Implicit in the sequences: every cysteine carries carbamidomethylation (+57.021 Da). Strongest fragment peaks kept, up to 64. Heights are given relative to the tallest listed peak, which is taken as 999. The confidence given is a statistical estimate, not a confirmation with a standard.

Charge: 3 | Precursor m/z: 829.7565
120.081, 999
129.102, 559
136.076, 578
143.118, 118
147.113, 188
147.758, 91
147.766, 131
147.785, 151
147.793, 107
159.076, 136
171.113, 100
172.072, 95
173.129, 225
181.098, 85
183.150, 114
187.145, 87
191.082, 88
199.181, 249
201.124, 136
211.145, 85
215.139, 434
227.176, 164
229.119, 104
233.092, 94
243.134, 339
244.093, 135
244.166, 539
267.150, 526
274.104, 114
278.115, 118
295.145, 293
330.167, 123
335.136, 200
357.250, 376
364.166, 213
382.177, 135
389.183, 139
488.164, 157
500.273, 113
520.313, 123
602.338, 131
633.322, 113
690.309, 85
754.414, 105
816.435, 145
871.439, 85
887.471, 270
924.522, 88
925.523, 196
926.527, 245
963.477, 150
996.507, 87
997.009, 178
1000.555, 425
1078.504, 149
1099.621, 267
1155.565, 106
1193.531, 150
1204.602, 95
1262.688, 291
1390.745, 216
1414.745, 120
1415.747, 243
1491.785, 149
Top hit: FFSIGTN[Deamidated]DLTQYVLAVDRGNQK
Reliability: strong
Next best: FFSIGTNDLTQYVLAVDRGNQK as its M+1 isotope [very weak]
Either deamidation, or the instrument picked a heavier isotope.
Mods: deamidation on N7
Mass error: +1.4 ppm
Measured neutral mass: 2486.248 Da
Order taken from the database: G5-L9, V16-D17, R18-Q21
Fragment assignments, assuming the first: y1+ = 147.113 | y5+ = 602.338 | y7+ = 816.435 | y8+ = 887.471 | y9+ = 1000.555 | y10+ = 1099.621 | y11+ = 1262.688 | y12+ = 1390.745 | y13+ = 1491.785 | y18++ = 997.009 | b2+ = 295.145 | b3+ = 382.177 | y1-H2O+ = 129.102 | b3-H2O+ = 364.166 | a2+ = 267.150 | internal GTN[Deamidated] = 274.104 | internal DLT = 330.167 | immonium F = 120.081 | immonium Y = 136.076

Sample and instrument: Taxonomy: Borreliella burgdorferi. Conditions of this sample: run type: fraction series; strain: B31-5A4; extract: total proteome, high pH reversed-phase fractionation; fraction: fraction 14.